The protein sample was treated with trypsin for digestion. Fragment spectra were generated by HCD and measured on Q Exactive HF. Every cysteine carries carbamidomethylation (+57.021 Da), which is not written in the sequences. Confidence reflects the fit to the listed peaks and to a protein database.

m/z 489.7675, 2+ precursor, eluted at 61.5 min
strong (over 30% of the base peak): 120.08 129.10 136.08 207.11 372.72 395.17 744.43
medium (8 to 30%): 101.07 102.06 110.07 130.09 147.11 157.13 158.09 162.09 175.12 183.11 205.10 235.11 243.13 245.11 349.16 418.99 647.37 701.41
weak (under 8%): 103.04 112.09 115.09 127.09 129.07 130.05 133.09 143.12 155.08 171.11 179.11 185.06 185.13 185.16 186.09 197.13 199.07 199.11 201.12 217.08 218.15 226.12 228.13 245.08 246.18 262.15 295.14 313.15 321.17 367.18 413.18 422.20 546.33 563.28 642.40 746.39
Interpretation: SFPTNLTAK
Conf.: probable, 95%
Explained intensity: 49% | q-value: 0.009 | Observed mass: 977.520 Da
Annotation: 120.08 [imm F]; 129.10 [y1-H2O]; 130.09 [y1-NH3]; 147.11 [y1]; 171.11 [internal-PT-CO]; 199.11 [internal-PT]; 201.12 [y2-NH3]; 207.11 [a2]; 218.15 [y2]; 228.13 [internal-NL]; 235.11 [b2]; 295.14 [internal-PTN-H2O]; 313.15 [internal-PTN]; 372.72 [y7++]; 546.33 [y5]; 647.37 [y6]; 744.43 [y7]